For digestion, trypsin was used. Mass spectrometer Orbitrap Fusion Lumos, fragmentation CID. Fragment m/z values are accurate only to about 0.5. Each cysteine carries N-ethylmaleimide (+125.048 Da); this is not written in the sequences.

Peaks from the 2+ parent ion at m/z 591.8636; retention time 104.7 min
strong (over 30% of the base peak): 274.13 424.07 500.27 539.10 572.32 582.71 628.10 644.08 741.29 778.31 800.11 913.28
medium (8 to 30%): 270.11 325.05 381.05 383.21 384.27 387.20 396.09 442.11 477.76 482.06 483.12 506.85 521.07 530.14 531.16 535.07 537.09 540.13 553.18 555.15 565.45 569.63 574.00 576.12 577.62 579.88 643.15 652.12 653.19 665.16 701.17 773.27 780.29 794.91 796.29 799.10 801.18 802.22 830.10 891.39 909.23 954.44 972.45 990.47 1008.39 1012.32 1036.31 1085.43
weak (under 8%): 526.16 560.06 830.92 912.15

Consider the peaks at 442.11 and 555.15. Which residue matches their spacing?
A residue mass of 113.08, that of leucine or isoleucine (L/I), matches the observed gap of 113.04.

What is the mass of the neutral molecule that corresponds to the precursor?
Neutral mass: 1181.713 Da; formula: (m/z − 1.00728) × 2.

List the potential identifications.
EVNVLQLIVR (confident)

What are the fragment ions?
y6: 741.29
p-H2O++: 582.71
y5: 628.10
y4: 500.27
y2: 274.13
b7-H2O: 778.31
b4-H2O: 424.07
b8-H2O: 891.39
y3: 387.20
y8: 954.44
b5-H2O: 537.09
b9-H2O: 990.47
b8: 909.23
b7: 796.29
b4: 442.11
b9: 1008.39
b6-H2O: 665.16
y8++: 477.76
b3-H2O: 325.05
b5: 555.15